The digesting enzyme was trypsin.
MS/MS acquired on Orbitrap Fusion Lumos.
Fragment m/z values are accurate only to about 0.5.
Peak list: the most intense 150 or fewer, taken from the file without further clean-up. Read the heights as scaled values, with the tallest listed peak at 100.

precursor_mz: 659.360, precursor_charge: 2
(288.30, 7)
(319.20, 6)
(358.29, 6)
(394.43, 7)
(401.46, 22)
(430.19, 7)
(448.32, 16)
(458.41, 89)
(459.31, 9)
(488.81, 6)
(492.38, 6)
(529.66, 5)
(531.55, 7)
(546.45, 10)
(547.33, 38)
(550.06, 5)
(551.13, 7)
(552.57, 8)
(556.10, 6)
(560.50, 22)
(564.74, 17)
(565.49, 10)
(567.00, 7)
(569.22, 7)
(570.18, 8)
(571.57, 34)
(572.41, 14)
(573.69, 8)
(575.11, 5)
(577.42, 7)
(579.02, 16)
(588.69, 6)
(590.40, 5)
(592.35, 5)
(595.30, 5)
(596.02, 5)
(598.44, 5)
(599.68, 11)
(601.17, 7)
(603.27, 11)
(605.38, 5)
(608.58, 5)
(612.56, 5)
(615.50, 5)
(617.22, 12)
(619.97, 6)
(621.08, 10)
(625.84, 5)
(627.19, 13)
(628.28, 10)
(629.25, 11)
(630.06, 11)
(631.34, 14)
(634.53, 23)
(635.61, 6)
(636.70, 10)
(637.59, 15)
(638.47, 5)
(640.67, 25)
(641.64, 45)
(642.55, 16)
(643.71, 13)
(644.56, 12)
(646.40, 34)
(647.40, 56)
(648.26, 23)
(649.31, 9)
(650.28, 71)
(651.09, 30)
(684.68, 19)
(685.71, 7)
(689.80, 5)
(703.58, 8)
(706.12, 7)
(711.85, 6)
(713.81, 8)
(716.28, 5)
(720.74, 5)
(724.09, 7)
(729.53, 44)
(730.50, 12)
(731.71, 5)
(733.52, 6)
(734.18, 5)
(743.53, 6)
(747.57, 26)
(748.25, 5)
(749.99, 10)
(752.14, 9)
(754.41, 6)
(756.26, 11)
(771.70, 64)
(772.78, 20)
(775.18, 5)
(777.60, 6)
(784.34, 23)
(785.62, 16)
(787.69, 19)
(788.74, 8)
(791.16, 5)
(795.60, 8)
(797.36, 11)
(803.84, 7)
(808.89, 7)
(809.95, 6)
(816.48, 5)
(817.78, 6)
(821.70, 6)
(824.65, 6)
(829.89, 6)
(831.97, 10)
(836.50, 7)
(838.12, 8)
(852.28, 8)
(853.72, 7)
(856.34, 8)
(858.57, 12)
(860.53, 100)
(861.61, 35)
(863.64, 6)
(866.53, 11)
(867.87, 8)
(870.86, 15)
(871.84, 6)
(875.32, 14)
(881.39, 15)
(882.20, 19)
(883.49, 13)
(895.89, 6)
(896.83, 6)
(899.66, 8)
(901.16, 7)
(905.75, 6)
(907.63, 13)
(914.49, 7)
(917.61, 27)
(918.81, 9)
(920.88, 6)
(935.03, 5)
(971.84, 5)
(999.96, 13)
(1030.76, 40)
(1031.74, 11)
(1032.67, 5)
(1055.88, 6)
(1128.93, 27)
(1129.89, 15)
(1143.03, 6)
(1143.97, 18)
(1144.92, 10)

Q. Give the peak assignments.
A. 288.30 [y_2]; 401.46 [y_3]; 458.41 [y_4]; 571.57 [y_5]; 684.68 [y_6]; 771.70 [y_7]; 870.86 [y_8]; 1128.93 [y_10]; 319.20 [b_2]; 448.32 [b_3]; 547.33 [b_4]; 747.57 [b_6]; 860.53 [b_7]; 917.61 [b_8]; 1030.76 [b_9]; 853.72 [y_8-NH3]; 729.53 [b_6-H2O]; 899.66 [b_8-H2O]; 650.28 [precursor-H2O^2]; 459.31 [y_4 isotope]; 572.41 [y_5 isotope]; 685.71 [y_6 isotope]; 730.50 [b_6-H2O isotope]; 772.78 [y_7 isotope]; 861.61 [b_7 isotope]; 871.84 [y_8 isotope]; 1031.74 [b_9 isotope]; 1129.89 [y_10 isotope]

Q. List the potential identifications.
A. [Acetyl]-M[Oxidation]EEVSLLGLLR - near certain, 99%

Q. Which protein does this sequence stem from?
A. Uncharacterized protein (SELMODRAFT_419727, D8S9V1), residues 1 to 11; number of other genes with the same peptide: 2.

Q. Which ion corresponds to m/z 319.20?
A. The peak at m/z 319.20 is b_2: the first 2 residues (ME), charge 1+.